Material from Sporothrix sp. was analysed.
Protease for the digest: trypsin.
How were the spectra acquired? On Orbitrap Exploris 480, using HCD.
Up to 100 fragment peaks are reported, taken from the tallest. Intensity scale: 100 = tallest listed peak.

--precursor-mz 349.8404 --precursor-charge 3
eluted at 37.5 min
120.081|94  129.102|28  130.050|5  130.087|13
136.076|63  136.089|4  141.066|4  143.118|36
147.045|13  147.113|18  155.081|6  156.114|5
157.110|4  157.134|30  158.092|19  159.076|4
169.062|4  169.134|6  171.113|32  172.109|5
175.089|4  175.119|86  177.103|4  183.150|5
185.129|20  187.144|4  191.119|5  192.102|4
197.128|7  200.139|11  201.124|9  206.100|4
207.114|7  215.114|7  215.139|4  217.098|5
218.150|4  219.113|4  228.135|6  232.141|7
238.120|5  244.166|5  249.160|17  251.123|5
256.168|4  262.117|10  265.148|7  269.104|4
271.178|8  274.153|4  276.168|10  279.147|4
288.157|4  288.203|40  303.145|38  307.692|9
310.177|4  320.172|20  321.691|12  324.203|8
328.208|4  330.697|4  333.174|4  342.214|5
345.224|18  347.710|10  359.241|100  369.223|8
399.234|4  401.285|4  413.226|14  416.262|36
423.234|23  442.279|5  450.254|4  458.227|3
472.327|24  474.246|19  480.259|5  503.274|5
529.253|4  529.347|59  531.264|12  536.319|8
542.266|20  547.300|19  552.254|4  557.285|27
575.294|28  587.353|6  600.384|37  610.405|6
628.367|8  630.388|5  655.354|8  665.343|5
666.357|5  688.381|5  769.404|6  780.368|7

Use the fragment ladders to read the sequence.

The precursor's neutral mass is 1046.499 Da, given m/z 349.8404 and charge 3+.

y ions in order from the C-terminus, measured from water plus a proton (19.018):
y1 175.119: +156.101 = R
y2 276.168: +101.049 = T
y3 413.226: +137.058 = H
y4 542.266: +129.040 = E
y5 655.354: +113.088 = L/I
y6 769.404: +114.050 = N
The last y ion falls 278.10 short of MH+, which corresponds to a gap that fits D + Y, or F + M (order open)

Reading, N- to C-terminus: [gap 278.10]NLEHTR (unresolved stretches are given as masses). L = Leu or Ile.

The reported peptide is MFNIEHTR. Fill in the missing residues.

278.10 Da is MF, whose residues add up to 278.109.
Calculated mass 1046.497 Da; observed 1046.499 Da.

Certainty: 99%
Identified fragments: 120.08 imm(F), 157.11 y1-H2O, 158.09 y1-NH3, 175.12 y1, 207.11 y3 2+, 251.12 a2, 276.17 y2, 413.23 y3, 542.27 y4, 655.35 y5, 769.40 y6